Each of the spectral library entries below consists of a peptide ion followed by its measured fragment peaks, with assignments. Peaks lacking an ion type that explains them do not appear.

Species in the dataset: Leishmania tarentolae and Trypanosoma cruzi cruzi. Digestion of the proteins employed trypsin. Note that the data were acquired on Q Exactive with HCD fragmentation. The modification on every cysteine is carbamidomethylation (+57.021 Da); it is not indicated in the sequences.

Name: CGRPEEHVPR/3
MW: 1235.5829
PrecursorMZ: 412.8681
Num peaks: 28
102.056 10 imm. E
110.072 100 imm. H
112.088 8 imm. R-NH3
133.043 15 a1
158.093 3 y1-NH3
175.120 35 y1
209.140 6 int(HV-CO)
227.103 3 b4-H2O++
237.135 5 int(HV)
254.161 3 y2-H2O
254.654 8 y4++
255.146 10 y2-NH3
272.172 82 y2
346.168 3 a3
357.137 5 b3-NH3
371.241 43 y3
374.161 10 b3
433.683 8 b7++
508.301 16 y4
538.786 5 y9++
572.263 4 a5
583.229 4 b5-NH3
600.257 12 b5
637.339 3 y5
701.302 8 a6
712.272 6 b6-NH3
729.300 29 b6
866.357 5 b7
Certainty: 0.99

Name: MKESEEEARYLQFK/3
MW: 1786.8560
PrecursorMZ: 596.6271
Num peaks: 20
129.102 100 y1-H2O
130.086 9 y1-NH3
136.076 4 imm. Y
147.113 12 y1
243.116 3 b2-NH3
260.143 7 b2
276.171 2 y2-H2O
294.181 14 y2
389.186 5 b3
404.229 2 y3-H2O
405.212 3 y3-NH3
422.242 2 y3
463.268 3 y7++
552.948 2 y13+++
700.348 6 y11++
755.867 3 y12-H2O++
764.868 10 y12++
828.910 3 y13++
925.533 2 y7
1399.696 2 y11
Certainty: 0.99